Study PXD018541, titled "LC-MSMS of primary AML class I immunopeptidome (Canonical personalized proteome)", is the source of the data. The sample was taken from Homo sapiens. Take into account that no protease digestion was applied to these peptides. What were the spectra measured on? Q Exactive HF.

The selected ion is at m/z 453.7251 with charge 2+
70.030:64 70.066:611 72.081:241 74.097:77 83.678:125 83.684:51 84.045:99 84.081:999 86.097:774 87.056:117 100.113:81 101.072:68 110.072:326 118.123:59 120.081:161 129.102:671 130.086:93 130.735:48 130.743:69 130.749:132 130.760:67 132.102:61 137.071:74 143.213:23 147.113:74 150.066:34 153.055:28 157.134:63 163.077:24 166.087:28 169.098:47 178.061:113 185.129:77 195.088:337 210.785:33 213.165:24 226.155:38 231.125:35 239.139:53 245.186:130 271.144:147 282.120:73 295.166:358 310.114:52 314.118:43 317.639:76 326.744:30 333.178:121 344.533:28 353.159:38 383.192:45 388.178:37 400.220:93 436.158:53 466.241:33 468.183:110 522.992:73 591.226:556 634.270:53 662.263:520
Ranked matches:
1) GHDGSHALL 98%
Theoretical neutral mass: 905.4355 Da | Precursor error: +0.1 ppm | Matched intensity: 34% | Bond coverage: 5 of 8 | Source protein: E3 ubiquitin-protein ligase MYCBP2 (MYCBP2, O75592) | Species: Homo sapiens | Observed mass: 905.436 Da
Labelled peaks: L/I immonium at 86.097; H immonium at 110.072; y1 at 132.102; b2 at 195.088; y2 at 245.186; a3 at 282.120; b3 at 310.114; internal GSHA at 353.159; b8++ at 388.178; b5-H2O at 436.158; b6 at 591.226; a7 at 634.270; b7 at 662.263